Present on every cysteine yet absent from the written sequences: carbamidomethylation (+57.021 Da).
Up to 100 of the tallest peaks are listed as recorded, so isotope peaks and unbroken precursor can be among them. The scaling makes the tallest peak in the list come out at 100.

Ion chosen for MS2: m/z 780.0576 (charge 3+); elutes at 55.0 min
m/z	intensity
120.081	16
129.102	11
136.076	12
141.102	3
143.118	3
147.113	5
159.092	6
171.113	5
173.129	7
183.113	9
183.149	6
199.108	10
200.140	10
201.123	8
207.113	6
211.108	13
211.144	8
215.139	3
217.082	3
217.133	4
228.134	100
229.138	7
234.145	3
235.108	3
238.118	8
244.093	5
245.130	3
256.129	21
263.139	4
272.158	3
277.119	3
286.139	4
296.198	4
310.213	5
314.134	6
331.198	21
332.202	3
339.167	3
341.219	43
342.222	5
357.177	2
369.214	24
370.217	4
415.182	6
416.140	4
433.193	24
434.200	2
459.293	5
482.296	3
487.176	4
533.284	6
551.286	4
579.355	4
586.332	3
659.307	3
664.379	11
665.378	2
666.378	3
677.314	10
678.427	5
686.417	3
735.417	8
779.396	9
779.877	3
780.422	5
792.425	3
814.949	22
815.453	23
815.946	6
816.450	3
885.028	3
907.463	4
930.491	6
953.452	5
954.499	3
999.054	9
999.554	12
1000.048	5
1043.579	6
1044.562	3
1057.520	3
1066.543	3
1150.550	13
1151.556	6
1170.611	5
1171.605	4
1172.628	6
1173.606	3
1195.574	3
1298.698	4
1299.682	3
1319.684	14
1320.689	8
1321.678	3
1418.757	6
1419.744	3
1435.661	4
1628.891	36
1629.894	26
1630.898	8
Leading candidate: HINSVLAGDQDIGDLLPFPTDT [secure]
PTMs: none; Calculated mass: 2337.1489 Da; Intensity explained: 16%; Cleavages seen: 9 of 21; Protein: Fimbrin (SAC6, P32599); Residues: 148-169; Protein's organism: Saccharomyces cerevisiae; Termini: one end was not made by the enzyme
What each peak is: y4 (433.193), y6 (677.314), b5 (551.286), b6 (664.379), b7 (735.417), b8 (792.425), b9 (907.463), b11 (1150.550), b14 (1435.661), y2-H2O (217.082), y4-H2O (415.182), y6-H2O (659.307), y10-H2O (1057.520), y11-H2O (1170.611), b5-H2O (533.284), imm. F (120.081), y4 isotope (434.200), b6 isotope (665.378), b11 isotope (1151.556), y11-H2O isotope (1171.605)

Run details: Biological source: Saccharomyces cerevisiae. Conditions of this sample: material: affinity-purified protein complexes from cell lysate; medium: YPD rich medium; time: grown to OD600 1.0; extract: anti-FLAG or IgG bead affinity purification, on-bead trypsin digest. Enzyme used for proteolysis: trypsin. These are HCD spectra acquired on Q Exactive HF.